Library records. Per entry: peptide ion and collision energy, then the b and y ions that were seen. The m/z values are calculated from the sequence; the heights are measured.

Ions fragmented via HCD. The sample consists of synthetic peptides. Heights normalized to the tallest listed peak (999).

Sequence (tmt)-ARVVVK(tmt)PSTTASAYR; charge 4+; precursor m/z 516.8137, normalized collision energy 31
175.119 = 999 "y1"
229.158 = 579 "b2++"
248.629 = 30 "y4++"
278.692 = 80 "b3++"
284.148 = 20 "y5++"
301.207 = 20 "b1"
328.226 = 80 "b4++"
334.672 = 40 "y6++"
338.182 = 80 "y2"
371.262 = 350 "b6+++"
377.760 = 80 "b5++"
403.613 = 60 "b7+++"
409.219 = 140 "y3"
432.624 = 170 "b8+++"
457.308 = 160 "b2"
466.306 = 330 "b9+++"
477.238 = 200 "y9++"
496.251 = 549 "y4"
499.989 = 500 "b10+++"
523.668 = 480 "b11+++"
552.678 = 719 "b12+++"
556.389 = 170 "b6++"
567.289 = 430 "y5"
576.357 = 929 "b13+++"
588.682 = 40 "y14+++"
630.712 = 410 "b14+++"
648.432 = 30 "b8++"
655.867 = 260 "y10++"
668.336 = 290 "y6"
698.956 = 60 "b9++"
705.401 = 180 "y11++"
749.479 = 80 "b10++"
754.935 = 150 "y12++"
769.384 = 140 "y7"
784.998 = 80 "b11++"
804.470 = 200 "y13++"
828.514 = 160 "b12++"
856.416 = 110 "y8"
864.033 = 300 "b13++"
953.469 = 380 "y9"

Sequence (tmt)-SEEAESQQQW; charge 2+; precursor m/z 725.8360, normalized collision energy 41
205.097 = 130 "y1"
317.202 = 90 "b1"
446.245 = 310 "b2"
575.287 = 999 "b3"
646.325 = 819 "b4"
775.367 = 949 "b5"
862.399 = 400 "b6"
990.458 = 240 "b7"
1118.516 = 40 "b8"

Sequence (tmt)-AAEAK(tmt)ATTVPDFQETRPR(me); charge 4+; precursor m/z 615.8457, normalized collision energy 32
189.135 = 40 "y1"
272.172 = 220 "y4++"
286.187 = 60 "y2"
301.207 = 40 "b1"
336.693 = 20 "y5++"
372.244 = 20 "b2"
400.722 = 20 "y6++"
465.295 = 70 "b5++"
474.257 = 999 "y7++"
500.813 = 70 "b6++"
501.287 = 60 "b3"
543.336 = 10 "y4"
551.337 = 50 "b7++"
580.296 = 70 "y9++"
601.861 = 210 "b8++"
630.353 = 30 "y14+++"
651.395 = 360 "b9++"
654.032 = 110 "y15+++"
672.379 = 30 "y5"
720.725 = 50 "y17+++"
725.732 = 30 "b16+++"
730.878 = 30 "y12++"
757.435 = 669 "b11++"
758.083 = 30 "b17+++"
766.397 = 30 "y13++"
800.437 = 20 "y6"
830.969 = 40 "b12++"
894.998 = 10 "b13++"
959.520 = 40 "b14++"
1159.585 = 10 "y9"

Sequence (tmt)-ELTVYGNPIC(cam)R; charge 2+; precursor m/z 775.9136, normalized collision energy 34
175.119 = 450 "y1"
335.150 = 140 "y2"
359.213 = 999 "b1"
448.234 = 20 "y3"
472.297 = 470 "b2"
545.286 = 300 "y4"
573.345 = 569 "b3"
659.329 = 50 "y5"
672.413 = 549 "b4"
716.351 = 290 "y6"
835.476 = 230 "b5"
879.414 = 410 "y7"
892.498 = 230 "b6"
978.483 = 260 "y8"
1006.541 = 589 "b7"
1079.530 = 380 "y9"
1103.593 = 30 "b8"
1192.614 = 350 "y10"
1216.677 = 70 "b9"
1376.708 = 50 "b10"

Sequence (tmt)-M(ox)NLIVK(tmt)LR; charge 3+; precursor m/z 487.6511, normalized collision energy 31
175.119 = 999 "y1"
288.203 = 62 "y2"
323.234 = 47 "y3++"
372.768 = 78 "y4++"
377.206 = 47 "b1"
429.310 = 31 "y5++"
485.852 = 109 "y6++"
491.249 = 297 "b2"
542.874 = 500 "y7++"
587.375 = 390 "b6++"
604.333 = 297 "b3"
643.917 = 453 "b7++"
645.461 = 62 "y3"
717.417 = 125 "b4"
744.529 = 140 "y4"
816.485 = 109 "b5"
857.613 = 47 "y5"

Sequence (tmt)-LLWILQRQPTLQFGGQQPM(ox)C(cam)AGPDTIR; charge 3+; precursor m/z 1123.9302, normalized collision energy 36
175.119 = 460 "y1"
288.203 = 100 "y2"
343.254 = 879 "b1"
389.251 = 999 "y3"
456.338 = 769 "b2"
504.278 = 30 "y4"
567.258 = 80 "y10++"
576.876 = 220 "b7++"
601.330 = 100 "y5"
640.906 = 170 "b8++"
642.418 = 500 "b3"
658.352 = 290 "y6"
689.432 = 20 "b9++"
729.389 = 270 "y7"
739.956 = 160 "b10++"
755.502 = 470 "b4"
796.498 = 150 "b11++"
860.527 = 400 "b12++"
868.586 = 290 "b5"
889.420 = 180 "y8"
934.061 = 130 "b13++"
946.443 = 20 "y17++"
962.572 = 120 "b14++"
991.083 = 110 "b15++"
996.644 = 170 "b6"
1036.455 = 30 "y9"
1055.112 = 270 "b16++"
1119.141 = 350 "b17++"
1133.508 = 230 "y10"
1152.745 = 130 "b7"
1251.602 = 10 "y22++"
1261.566 = 30 "y11"
1280.804 = 160 "b8"
1308.145 = 20 "y23++"
1364.687 = 30 "y24++"
1457.726 = 40 "y25++"
1478.905 = 40 "b10"
1503.668 = 30 "y14"
1514.268 = 20 "y26++"
1591.989 = 50 "b11"
1650.736 = 20 "y15"
1720.047 = 40 "b12"

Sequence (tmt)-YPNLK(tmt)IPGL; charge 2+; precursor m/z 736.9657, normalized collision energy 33
286.176 = 160 "y3"
393.234 = 549 "b1"
399.260 = 20 "y4"
537.839 = 350 "b5++"
540.853 = 60 "y8++"
594.381 = 999 "b6++"
604.329 = 20 "b3"
642.908 = 20 "b7++"
671.418 = 70 "b8++"
717.413 = 30 "b4"
756.518 = 40 "y5"
869.602 = 20 "y6"
983.645 = 10 "y7"
1074.671 = 30 "b5"
1080.698 = 270 "y8"
1187.755 = 40 "b6"